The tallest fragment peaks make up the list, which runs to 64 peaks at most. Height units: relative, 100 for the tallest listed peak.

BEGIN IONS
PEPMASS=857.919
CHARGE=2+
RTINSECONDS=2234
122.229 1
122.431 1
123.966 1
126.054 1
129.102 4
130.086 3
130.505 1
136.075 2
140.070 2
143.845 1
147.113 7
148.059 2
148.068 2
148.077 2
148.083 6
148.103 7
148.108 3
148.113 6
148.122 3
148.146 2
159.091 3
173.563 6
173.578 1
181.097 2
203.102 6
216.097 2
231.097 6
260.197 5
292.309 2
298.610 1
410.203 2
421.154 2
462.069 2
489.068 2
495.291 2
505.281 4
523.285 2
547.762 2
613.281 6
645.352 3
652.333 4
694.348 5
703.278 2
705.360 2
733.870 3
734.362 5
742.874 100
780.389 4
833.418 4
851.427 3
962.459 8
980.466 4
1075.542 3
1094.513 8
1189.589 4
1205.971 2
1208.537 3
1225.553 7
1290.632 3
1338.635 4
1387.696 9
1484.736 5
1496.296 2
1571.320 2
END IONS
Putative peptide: TEPPTNLEQAENMIK
ID confidence: 99%
Chemical formula: C72H119N19O27S
Matched intensity: 63%
Backbone bonds with an ion: 11 of 14
Peak identities: 129.102 (y1-H2O), 130.086 (y1-NH3), 147.113 (y1), 203.102 (a2), 216.097 (internal-TN), 231.097 (b2), 260.197 (y2), 410.203 (internal-PPTN), 505.281 (y4), 523.285 (internal-PPTNL), 652.333 (internal-PPTNLE), 694.348 (y12 2+), 705.360 (y6), 733.870 (y13-H2O 2+), 734.362 (y13-NH3 2+), 742.874 (y13 2+), 833.418 (y7), 962.459 (y8), 1075.542 (y9), 1189.589 (y10), 1290.632 (y11), 1387.696 (y12), 1484.736 (y13)

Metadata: Peptides were generated by digestion with trypsin. Run on Orbitrap Fusion.